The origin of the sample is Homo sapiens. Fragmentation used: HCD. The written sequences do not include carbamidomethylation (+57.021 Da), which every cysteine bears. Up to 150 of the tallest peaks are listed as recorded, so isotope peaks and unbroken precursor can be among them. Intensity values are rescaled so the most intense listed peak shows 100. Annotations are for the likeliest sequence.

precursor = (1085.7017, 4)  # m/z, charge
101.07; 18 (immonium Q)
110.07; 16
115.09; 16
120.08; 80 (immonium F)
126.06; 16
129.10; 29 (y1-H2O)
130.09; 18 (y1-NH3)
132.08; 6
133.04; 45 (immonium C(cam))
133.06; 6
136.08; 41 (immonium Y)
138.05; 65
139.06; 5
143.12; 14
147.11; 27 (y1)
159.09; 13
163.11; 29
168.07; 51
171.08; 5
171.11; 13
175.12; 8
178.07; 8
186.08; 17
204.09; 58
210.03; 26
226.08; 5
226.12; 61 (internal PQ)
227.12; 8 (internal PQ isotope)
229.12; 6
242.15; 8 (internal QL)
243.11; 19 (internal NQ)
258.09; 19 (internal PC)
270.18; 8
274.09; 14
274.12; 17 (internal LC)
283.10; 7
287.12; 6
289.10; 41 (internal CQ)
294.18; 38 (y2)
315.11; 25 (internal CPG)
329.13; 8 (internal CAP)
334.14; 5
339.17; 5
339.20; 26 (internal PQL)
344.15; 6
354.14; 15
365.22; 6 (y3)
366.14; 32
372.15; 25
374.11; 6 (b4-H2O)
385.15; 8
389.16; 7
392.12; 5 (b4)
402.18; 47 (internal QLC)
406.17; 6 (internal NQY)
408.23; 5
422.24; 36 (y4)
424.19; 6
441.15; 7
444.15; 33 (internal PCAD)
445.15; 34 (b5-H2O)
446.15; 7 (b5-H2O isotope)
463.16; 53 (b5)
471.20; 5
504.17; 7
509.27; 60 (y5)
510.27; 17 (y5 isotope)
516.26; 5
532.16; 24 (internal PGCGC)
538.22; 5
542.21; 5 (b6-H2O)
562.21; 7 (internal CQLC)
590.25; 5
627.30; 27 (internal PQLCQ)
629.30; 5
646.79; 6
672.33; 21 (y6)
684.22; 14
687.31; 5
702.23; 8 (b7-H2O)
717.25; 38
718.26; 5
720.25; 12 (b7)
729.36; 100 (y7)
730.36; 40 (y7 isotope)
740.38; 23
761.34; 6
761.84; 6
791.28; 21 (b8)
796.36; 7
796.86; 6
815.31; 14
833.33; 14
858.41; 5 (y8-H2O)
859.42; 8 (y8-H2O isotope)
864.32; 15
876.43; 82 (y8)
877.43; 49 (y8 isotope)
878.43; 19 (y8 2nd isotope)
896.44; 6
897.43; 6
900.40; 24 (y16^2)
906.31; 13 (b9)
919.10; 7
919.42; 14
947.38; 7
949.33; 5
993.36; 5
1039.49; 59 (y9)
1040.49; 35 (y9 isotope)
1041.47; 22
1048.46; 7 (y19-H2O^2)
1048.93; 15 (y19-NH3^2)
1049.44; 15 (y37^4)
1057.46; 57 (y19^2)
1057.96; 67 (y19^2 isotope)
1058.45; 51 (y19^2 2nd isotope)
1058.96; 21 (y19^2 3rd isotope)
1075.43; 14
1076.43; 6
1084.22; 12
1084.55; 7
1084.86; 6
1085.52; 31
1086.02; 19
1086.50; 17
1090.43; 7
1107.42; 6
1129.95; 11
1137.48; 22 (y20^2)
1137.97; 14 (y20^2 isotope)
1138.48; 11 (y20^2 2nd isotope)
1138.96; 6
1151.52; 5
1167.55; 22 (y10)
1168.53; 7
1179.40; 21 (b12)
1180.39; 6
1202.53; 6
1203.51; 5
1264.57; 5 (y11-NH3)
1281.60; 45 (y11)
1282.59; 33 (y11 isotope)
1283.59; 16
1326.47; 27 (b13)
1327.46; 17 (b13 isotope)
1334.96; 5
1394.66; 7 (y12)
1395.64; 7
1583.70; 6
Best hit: SGSCAPCADGTDFPQLCQLCPGCGCSTLNQYFGYSGAFK with an M+1 precursor
Conf.: 90%
Share of listed intensity explained: 65%; Organism: Homo sapiens; Neutral mass: 4338.778 Da (M+1 peak)